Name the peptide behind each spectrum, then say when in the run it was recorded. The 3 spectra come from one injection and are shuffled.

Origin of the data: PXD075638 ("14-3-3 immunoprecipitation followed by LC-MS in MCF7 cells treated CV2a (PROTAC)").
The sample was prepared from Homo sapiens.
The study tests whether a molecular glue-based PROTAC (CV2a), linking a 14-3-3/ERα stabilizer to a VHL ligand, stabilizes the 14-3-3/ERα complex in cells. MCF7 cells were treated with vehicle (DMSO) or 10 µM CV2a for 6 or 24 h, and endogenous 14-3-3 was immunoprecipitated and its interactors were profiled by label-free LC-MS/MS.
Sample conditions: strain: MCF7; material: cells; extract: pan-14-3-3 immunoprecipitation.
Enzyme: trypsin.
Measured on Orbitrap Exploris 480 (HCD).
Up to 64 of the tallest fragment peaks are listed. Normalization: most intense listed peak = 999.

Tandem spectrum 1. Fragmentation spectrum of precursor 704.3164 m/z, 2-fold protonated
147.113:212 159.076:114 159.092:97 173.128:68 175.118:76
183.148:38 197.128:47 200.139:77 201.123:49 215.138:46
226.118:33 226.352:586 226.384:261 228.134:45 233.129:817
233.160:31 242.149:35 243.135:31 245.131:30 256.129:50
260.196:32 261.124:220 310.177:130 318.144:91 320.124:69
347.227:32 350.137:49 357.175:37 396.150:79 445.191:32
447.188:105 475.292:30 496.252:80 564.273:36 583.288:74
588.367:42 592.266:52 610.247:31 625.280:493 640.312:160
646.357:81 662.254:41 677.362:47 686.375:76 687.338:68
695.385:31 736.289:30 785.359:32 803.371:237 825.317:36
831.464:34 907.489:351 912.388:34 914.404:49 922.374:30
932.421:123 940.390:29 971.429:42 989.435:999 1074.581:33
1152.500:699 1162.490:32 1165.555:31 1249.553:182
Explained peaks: 989.44 [y8]; 233.13 [int(PY-CO)]; 1152.50 [y9]; 625.28 [y10^2]; 803.37 [y6]; 261.12 [int(PY)]; 147.11 [y1]; 1249.55 [y10]; 640.31 [y5]; 310.18 [y2]; 932.42 [y7]; 159.08 [b2]; 447.19 [int(PYGE)]; 159.09 [Imm-W]; 318.14 [int(PYG)]; 496.25 [y3]; 583.29 [y4]; 256.13 [b3]; 350.14 [int(YGE)]; 914.40 [y7-H2O]; 228.13 [a3]; 971.43 [y8-H2O]; 785.36 [y6-H2O]; 610.25 [int(PYGEY)]
Likeliest peptide: SAPYGEYGSWYK (99%)
tR = 46.2 min

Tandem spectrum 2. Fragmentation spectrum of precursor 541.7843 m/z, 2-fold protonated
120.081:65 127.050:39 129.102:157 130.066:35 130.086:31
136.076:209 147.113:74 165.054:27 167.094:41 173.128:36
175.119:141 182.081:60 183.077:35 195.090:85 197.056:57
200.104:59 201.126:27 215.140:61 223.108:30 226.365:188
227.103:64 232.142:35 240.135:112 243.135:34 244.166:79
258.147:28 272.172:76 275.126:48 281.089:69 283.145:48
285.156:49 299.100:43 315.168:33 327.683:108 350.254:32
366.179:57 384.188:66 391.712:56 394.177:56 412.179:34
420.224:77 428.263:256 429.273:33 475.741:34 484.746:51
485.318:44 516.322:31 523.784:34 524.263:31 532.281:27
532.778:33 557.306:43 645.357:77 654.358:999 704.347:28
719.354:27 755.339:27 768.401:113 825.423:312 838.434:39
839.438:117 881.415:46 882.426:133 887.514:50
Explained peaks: 654.36 [y6]; 825.42 [y8]; 428.26 [y4]; 175.12 [y1]; 768.40 [y7]; 240.14 [b3-H2O]; 327.68 [y6^2]; 227.10 [int(PE)]; 285.16 [int(LGN)]; 557.31 [y5]; 127.05 [b2-H2O]; 173.13 [int(SL-CO)]; 232.14 [y2]; 412.18 [b5-NH3]; 315.17 [b4]; 532.78 [prec-H2O^2]; 258.15 [b3]; 201.13 [int(SL)]
Likeliest peptide: GSLGNPEPVGR (99%)
tR = 21.3 min

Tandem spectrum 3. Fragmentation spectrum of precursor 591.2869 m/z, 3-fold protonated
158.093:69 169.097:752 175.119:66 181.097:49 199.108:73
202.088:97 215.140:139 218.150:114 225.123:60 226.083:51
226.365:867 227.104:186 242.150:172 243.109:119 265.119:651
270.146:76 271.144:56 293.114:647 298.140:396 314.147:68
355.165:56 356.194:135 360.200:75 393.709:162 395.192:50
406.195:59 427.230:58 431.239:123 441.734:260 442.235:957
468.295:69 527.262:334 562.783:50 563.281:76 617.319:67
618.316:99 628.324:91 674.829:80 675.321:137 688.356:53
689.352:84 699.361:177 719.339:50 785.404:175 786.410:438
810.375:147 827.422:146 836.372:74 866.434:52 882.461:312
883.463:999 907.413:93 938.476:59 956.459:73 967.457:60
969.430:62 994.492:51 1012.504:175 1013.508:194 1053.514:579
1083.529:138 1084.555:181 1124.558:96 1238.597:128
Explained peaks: 265.12 [a2]; 293.11 [b2]; 1053.51 [y9]; 298.14 [int(APE)]; 527.26 [y9^2]; 699.36 [y6]; 827.42 [y7]; 675.32 [y12-NH3^2]; 356.19 [int(IQN)]; 1238.60 [y11]; 218.15 [y2]; 1124.56 [y10]; 628.32 [y5]; 674.83 [y12-H2O^2]; 956.46 [y8]; 468.30 [y4]; 314.15 [int(QNA)]; 406.20 [b3]; 427.23 [int(IQNA)]; 719.34 [b6]; 562.78 [y10^2]
Likeliest peptide: YEIQNAPEQAC[+57.0215]HLAK (99%)
tR = 30.6 min